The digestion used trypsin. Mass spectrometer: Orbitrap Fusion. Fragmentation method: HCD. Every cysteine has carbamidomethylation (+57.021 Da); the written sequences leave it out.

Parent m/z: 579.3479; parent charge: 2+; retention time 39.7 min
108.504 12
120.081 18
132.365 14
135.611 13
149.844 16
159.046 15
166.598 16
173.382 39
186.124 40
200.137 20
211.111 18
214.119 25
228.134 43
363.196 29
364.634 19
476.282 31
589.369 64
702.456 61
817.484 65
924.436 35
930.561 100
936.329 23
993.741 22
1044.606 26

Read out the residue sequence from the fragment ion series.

A precursor at m/z 579.3479 with charge 2+ means a neutral mass of 1156.681 Da.

y fragments, read from the C-terminus, starting with one water and one proton (19.018):
y(n) 363.196: +344.178 = a gap that this step does not resolve
y(n) 476.282: +113.086 = L/I
y(n) 589.369: +113.087 = L/I
y(n) 702.456: +113.087 = L/I
y(n) 817.484: +115.028 = D
y(n) 930.561: +113.077 = L/I
y(n) 1044.606: +114.045 = N
The gap from the last y ion to the whole peptide (MH+) is 113.08, which corresponds to L/I

Result: LNLDLLL[344.178], incomplete where a mass is shown. Any L could be I.

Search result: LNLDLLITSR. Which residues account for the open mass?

344.178: TSR, 344.181 by calculation
Total: 1156.682 Da calculated, 1156.681 Da from the precursor.

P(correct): 0.99
Annotated peaks:
mz,ion
200.14,a2
211.11,b2-NH3
228.13,b2
363.20,y3
476.28,y4
589.37,y5
702.46,y6
817.48,y7
930.56,y8
1044.61,y9